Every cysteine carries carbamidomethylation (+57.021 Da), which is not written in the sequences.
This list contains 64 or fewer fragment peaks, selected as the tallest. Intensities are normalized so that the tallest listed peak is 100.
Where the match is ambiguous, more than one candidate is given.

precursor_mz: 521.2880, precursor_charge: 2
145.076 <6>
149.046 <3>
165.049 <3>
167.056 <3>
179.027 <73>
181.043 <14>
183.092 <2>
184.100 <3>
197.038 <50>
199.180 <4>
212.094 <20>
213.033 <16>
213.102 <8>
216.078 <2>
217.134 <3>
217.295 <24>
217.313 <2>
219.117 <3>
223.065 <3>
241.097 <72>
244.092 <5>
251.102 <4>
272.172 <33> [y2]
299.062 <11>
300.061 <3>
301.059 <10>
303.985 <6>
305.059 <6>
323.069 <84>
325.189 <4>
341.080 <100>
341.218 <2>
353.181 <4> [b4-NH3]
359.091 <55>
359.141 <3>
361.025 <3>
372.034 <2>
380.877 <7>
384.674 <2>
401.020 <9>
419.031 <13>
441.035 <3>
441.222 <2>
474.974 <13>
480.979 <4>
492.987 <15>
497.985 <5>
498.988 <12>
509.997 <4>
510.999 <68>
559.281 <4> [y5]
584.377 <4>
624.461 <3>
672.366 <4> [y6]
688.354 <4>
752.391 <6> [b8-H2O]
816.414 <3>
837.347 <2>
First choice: QAGLLTADPR
Probability correct: 90%
Modified residues: none
Error: -0.0 ppm
Matched intensity: 6%
Backbone bonds with an ion: 3 of 9
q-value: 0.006
From protein: Small ribosomal subunit protein uS9m (mrps9, Q0P4B8)
Taxon: Danio rerio
Neutral mass: 1040.561 Da
Order not fixed by the main ion series: Q1-L4, T6-D8, P9-R10

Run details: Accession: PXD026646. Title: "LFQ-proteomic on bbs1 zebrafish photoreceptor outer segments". The sample comes from Danio rerio. Conditions of this sample: material: photoreceptor outer segments (retina); genotype: wild type sibling; time: adult, 5 months; extract: sucrose gradient enriched outer segments. Proteolysis was carried out with trypsin. Instrument: Q Exactive HF, HCD.